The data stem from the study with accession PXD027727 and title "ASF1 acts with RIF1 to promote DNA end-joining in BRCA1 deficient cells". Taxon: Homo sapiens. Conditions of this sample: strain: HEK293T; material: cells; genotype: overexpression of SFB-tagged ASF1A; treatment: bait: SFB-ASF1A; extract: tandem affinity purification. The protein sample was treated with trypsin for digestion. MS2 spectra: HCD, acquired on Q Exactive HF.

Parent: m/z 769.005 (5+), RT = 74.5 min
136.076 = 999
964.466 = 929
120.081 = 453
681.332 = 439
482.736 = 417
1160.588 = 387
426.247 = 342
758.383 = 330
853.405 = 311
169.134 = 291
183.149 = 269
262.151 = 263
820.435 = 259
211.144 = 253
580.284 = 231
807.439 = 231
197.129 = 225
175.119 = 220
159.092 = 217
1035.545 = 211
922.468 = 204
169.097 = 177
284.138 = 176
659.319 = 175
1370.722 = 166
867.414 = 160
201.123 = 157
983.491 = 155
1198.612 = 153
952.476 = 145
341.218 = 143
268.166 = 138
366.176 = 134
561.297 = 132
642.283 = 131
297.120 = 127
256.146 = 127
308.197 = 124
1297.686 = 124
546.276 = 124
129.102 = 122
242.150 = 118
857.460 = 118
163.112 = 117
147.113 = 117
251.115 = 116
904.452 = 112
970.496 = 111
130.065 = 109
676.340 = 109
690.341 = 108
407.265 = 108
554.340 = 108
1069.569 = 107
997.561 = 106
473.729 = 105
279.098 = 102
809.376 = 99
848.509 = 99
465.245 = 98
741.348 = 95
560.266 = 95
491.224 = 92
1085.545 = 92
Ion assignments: 136.08 Y immonium | 964.47 y8 | 681.33 y6 | 482.74 y8(2+) | 1160.59 y10 | 169.13 internal VP-28 | 183.15 internal PL-28 | 211.14 internal PL | 580.28 y5 | 197.13 internal VP | 175.12 y1 | 159.09 W immonium | 1035.55 b10 | 922.47 b9 | 169.10 internal PA | 284.14 internal PW | 1370.72 y12 | 867.41 y7 | 201.12 a2 | 1198.61 b11 | 268.17 internal VPA | 256.15 internal PW-28 | 308.20 internal PLP | 1297.69 b12 | 904.45 b9-18 | 407.27 internal VPLP | 473.73 y8-18(2+) | 809.38 b8
Leading candidate: IDPHTGTSILYVPAVYGGNVVMSVPLPVPWTGYQGR
ID confidence: very likely
Formula: C178H270N44O49S
Theoretical neutral mass: 3839.9709 Da
Share of listed intensity explained: 56%
Bonds covered: 12 of 35
From protein: Probable helicase with zinc finger domain (HELZ, P42694)
Protein positions: 1184-1219
Neutral mass: 3839.989 Da
Order taken from the database: I1-S8, P13-V24, P25-L26, P27-V28, G32-G35